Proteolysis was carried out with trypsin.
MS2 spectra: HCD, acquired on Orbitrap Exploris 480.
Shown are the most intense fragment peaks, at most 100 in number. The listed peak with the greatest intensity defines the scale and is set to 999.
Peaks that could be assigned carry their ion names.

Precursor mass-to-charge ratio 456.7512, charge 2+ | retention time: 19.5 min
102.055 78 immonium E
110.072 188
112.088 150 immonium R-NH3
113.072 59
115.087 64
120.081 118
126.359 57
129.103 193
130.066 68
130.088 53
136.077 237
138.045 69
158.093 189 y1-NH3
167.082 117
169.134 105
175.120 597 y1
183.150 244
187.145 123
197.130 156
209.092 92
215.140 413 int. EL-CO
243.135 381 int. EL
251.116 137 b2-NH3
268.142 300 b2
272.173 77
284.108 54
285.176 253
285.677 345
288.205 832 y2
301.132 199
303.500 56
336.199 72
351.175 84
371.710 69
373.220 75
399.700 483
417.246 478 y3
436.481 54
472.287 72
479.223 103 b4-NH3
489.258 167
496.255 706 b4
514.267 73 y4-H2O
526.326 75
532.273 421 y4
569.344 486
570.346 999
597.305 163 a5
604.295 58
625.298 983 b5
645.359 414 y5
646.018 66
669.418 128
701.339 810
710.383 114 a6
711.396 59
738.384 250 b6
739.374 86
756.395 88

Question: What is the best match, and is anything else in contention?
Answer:
#1 [-17.0265]-QRIDELR - 0.99

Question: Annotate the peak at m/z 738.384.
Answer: m/z 738.384 is identified as b6, representing the first 6 residues (QRIDEL), charge 1+.

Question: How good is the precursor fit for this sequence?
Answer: The theoretical value, m/z 456.7485, yields a relative error of +5.9 ppm.

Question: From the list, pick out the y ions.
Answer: y1, y2, y3, y4 and y5.